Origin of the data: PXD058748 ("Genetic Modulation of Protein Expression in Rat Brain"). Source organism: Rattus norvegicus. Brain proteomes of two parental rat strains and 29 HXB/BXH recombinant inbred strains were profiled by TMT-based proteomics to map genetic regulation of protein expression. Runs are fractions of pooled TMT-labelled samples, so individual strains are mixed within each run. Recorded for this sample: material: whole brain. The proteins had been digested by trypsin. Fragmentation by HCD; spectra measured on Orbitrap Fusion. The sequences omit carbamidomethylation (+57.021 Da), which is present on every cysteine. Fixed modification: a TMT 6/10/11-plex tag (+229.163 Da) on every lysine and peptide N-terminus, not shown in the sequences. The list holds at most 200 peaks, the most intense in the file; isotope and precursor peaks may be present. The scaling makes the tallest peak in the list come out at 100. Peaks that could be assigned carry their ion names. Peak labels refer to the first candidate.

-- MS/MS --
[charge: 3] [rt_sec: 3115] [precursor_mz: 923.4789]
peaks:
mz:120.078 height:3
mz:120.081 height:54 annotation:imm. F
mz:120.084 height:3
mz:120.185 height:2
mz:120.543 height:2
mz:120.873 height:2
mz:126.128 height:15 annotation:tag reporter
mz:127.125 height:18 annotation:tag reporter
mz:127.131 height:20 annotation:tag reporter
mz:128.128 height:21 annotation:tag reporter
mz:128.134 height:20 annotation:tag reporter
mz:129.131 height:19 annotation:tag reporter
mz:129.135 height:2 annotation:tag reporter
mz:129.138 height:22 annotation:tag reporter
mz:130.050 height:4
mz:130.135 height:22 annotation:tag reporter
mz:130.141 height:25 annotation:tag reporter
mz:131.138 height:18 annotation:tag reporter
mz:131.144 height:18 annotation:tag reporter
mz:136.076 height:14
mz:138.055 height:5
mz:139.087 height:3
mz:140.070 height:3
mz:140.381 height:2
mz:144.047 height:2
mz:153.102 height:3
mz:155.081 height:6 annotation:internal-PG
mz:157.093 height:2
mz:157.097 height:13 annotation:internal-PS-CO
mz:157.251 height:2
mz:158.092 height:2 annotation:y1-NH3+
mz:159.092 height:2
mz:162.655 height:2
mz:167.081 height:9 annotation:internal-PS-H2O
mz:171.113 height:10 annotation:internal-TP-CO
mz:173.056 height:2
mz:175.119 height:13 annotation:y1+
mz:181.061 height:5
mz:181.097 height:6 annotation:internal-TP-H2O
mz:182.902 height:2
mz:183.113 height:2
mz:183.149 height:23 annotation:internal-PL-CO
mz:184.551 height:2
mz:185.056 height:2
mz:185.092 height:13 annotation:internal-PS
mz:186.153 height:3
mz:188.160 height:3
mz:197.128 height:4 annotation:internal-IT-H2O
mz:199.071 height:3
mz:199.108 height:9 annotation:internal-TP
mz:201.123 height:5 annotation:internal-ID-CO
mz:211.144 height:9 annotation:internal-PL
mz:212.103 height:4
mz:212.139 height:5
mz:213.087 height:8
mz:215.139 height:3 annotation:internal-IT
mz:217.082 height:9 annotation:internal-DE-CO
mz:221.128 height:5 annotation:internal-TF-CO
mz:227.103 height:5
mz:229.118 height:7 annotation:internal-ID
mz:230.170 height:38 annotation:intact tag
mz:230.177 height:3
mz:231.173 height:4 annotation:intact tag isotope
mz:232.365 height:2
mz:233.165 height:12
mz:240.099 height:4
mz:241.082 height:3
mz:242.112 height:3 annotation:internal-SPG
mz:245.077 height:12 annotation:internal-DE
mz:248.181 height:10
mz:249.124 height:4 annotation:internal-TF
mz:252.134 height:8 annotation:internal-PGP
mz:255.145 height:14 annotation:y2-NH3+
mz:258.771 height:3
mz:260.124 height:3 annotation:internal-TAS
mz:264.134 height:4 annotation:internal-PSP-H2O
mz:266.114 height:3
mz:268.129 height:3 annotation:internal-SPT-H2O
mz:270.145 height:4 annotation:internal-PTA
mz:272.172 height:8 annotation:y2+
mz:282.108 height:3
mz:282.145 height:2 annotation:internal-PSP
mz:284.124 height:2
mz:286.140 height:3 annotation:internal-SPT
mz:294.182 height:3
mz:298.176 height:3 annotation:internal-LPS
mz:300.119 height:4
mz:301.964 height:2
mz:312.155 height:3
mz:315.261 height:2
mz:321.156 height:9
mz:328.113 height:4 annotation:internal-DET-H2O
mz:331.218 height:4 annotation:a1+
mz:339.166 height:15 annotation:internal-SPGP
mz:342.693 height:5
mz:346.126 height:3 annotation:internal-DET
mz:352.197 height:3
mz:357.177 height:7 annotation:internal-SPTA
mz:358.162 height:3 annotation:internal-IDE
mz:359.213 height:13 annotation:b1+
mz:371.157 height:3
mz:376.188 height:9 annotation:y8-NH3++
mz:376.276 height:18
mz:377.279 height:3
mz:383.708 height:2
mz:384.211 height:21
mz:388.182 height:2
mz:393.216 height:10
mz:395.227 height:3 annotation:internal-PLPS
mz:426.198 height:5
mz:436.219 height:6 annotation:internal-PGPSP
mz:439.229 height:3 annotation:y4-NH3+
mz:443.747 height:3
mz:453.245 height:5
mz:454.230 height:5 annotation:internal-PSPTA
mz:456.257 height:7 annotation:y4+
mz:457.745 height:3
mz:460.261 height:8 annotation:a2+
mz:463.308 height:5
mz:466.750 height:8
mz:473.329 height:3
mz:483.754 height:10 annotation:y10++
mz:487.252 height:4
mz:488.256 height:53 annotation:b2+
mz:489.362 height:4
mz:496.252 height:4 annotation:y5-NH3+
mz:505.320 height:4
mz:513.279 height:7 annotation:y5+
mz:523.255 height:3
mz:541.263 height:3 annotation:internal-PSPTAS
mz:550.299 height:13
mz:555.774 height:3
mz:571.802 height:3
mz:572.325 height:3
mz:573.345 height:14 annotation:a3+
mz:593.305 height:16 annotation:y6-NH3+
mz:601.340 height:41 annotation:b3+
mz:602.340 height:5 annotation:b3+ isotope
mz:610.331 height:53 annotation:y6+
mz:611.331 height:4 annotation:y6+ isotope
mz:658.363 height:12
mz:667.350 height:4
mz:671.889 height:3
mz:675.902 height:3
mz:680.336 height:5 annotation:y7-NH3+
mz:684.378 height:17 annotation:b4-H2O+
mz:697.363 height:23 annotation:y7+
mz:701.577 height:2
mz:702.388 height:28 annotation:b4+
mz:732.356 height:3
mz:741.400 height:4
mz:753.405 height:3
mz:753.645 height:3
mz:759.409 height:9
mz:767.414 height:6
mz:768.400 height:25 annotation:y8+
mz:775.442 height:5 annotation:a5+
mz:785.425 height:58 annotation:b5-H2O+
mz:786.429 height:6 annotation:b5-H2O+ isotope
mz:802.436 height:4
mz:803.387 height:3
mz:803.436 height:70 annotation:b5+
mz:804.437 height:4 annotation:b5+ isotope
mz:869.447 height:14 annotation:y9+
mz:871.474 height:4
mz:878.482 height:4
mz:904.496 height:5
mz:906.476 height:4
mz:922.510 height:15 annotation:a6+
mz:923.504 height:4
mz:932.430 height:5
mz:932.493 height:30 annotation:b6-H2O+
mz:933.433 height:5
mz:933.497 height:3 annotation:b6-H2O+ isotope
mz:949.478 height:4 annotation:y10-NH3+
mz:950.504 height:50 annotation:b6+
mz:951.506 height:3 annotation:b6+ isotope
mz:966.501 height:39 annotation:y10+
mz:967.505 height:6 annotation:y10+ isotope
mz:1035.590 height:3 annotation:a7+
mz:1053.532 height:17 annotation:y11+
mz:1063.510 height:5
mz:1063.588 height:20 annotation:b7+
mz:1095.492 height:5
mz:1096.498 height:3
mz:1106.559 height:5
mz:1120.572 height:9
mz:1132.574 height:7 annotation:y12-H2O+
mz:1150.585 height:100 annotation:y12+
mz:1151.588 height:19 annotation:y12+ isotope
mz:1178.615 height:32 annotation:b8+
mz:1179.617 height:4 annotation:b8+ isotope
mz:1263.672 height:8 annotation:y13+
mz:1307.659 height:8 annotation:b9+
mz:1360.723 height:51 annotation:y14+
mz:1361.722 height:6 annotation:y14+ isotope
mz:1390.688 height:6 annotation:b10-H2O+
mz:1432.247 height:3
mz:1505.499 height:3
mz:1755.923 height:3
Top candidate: EEITTFIDETPLPSPTASPGPSPR
Assignment confidence: very high
Mods: only the fixed ones; Chemical formula: C120[13C]4H195N28[15N]O42; Calculated mass: 2767.4119 Da; Intensity explained: 78%; Bond coverage: 22 of 23; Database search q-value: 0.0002; From protein: G protein-coupled receptor 162 (Gpr162, D4AAS1); Taxon: Rattus norvegicus; Neutral mass: 2767.415 Da